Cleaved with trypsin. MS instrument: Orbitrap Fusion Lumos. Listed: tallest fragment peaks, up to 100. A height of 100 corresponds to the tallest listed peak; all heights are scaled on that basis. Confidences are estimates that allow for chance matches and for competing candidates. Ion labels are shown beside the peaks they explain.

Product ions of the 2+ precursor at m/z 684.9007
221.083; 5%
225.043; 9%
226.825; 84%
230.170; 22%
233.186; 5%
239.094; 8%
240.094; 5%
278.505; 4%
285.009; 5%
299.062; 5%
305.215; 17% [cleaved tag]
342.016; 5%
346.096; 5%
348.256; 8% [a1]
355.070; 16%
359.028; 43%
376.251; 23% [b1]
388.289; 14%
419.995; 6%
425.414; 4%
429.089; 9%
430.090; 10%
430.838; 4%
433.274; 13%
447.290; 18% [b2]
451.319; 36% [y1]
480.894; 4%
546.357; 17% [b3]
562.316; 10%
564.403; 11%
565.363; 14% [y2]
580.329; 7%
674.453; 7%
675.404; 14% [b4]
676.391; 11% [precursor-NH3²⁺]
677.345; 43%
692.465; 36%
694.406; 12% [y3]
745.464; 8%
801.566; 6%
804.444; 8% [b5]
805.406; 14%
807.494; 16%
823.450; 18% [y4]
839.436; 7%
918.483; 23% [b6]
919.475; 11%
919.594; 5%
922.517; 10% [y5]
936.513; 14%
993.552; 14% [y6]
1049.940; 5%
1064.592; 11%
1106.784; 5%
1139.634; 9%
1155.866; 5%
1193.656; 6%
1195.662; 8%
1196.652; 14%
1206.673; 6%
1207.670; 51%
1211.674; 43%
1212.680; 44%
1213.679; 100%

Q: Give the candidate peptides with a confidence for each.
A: {"[TMTpro]-AAVEENK[TMTpro]": 0.99}

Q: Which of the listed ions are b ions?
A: b1, b2, b3, b4, b5 and b6.

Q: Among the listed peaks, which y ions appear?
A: y1, y2, y3, y4, y5 and y6.

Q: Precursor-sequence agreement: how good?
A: Using the theoretical m/z of 684.9026, one obtains an error of -2.7 ppm.